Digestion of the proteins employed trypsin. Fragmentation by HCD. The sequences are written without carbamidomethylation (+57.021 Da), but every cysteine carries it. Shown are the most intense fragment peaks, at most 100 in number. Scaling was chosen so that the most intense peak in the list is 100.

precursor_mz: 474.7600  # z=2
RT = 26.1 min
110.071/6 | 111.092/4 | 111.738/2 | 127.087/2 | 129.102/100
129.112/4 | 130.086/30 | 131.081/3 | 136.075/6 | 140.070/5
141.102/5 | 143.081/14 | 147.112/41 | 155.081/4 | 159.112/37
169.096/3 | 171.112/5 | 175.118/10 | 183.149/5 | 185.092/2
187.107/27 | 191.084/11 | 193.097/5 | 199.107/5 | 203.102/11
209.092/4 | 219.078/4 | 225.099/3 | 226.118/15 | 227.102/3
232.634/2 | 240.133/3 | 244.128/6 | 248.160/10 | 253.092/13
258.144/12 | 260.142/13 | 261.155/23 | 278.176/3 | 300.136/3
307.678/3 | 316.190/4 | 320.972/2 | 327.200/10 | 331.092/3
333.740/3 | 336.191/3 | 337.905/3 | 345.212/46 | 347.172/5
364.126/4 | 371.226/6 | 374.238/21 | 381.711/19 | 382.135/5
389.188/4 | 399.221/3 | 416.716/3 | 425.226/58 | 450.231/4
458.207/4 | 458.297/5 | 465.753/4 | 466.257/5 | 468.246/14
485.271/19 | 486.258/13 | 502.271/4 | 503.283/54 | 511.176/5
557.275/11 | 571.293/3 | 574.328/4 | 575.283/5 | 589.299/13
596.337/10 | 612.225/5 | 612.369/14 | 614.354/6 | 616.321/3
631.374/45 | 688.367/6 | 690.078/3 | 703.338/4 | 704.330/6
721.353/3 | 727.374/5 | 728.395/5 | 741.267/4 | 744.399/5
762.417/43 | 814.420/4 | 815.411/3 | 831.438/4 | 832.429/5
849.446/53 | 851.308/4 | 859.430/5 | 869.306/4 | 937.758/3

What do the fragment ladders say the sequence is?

Precursor m/z = 474.7600, charge = 2+, neutral mass = 947.505 Da.

y-ion series, C-terminus onward, starting at 19.018 (water plus a proton):
y1 147.112: +128.094 = K
y2 261.155: +114.043 = N
y3 374.238: +113.083 = L/I
y4 503.283: +129.045 = E
y5 631.374: +128.091 = K
y6 762.417: +131.043 = M
y7 849.446: +87.029 = S
Delta (MH+ - last y): 99.07 = V

b-ion ladder, read starting at the N-terminus, from a single proton (1.007):
b2 187.107: +186.100 = a gap consistent with S + V
b(n) 575.283: +388.176 = unidentified residues
b(n) 688.367: +113.084 = L/I
Beyond the last b ion, up to the whole peptide (MH+, less water): 242.14 = a gap consistent with E + L/I, or K + N

Sequence matched: VSMKELNK (theoretical mass 947.511 Da). Telling L from I takes more than these masses.

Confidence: confident
Annotation: 129.102 is y1-H2O | 130.086 is y1-NH3 | 147.112 is y1 | 159.112 is a2 | 169.096 is b2-H2O | 187.107 is b2 | 191.084 is int(SM-CO) | 219.078 is int(SM) | 240.133 is int(KE-H2O) | 244.128 is y2-NH3 | 258.144 is int(KE) | 260.142 is int(MK) | 261.155 is y2 | 300.136 is b3-H2O | 307.678 is y5-NH3++ | 316.190 is y5++ | 347.172 is int(SMK) | 371.226 is int(KEL) | 374.238 is y3 | 381.711 is y6++ | 416.716 is y7-NH3++ | 425.226 is y7++ | 465.753 is prec-H2O++ | 466.257 is prec-H2O++ 13C | 485.271 is y4-H2O | 486.258 is y4-NH3 | 502.271 is int(MKEL) | 503.283 is y4 | 557.275 is b5-H2O | 575.283 is b5 | 614.354 is y5-NH3 | 631.374 is y5 | 688.367 is b6 | 744.399 is y6-H2O | 762.417 is y6 | 831.438 is y7-H2O | 849.446 is y7